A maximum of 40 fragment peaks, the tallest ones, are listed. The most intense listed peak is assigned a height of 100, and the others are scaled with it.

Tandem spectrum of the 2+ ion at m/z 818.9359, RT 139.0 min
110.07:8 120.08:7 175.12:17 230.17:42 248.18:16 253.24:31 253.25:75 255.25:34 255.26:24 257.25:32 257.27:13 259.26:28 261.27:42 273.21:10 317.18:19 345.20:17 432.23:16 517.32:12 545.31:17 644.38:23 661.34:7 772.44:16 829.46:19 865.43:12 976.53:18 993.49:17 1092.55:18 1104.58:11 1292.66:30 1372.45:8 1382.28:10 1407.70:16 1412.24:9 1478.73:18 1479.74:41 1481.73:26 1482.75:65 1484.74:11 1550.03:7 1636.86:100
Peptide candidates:
1. [TMT6plex]-DSIVQGFQWATR [99%]
Modifications: a TMT 6/10/11-plex tag on the N-terminus
Chemical formula: C71[13C]4H114N19[15N]O21
Theoretical neutral mass: 1635.8572 Da
Precursor error: +0.0 ppm
Explained intensity: 43%
Backbone bonds with an ion: 9 of 11
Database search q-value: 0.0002
Protein: 116 kDa U5 small nuclear ribonucleoprotein component (MGAL_10B004297, A0A8B6CI49)
Protein's organism: Mytilus galloprovincialis
Observed mass: 1635.857 Da
Ions assigned:
y1	175.12
y5	661.34
y7	865.43
y8	993.49
y9	1092.55
y11	1292.66
b1	345.20
b2	432.23
b3	545.31
b4	644.38
b5	772.44
b6	829.46
b7	976.53
b8	1104.58
a3	517.32
parent	1636.86
imm. F	120.08
cleaved tag	230.17

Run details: This sample is of Mytilus galloprovincialis origin. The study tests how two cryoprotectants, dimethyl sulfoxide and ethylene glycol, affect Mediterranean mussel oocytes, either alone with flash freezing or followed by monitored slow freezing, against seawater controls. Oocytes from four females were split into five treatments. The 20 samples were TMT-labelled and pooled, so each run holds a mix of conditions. Recorded for this sample: material: oocytes; multiplexed conditions: seawater control, DMSO 1.5 M, ethylene glycol 1.5 M, each cryoprotectant with flash freezing or monitored slow freezing; fraction: 7. Enzyme used for proteolysis: trypsin. Analysis was carried out on LTQ Orbitrap Elite.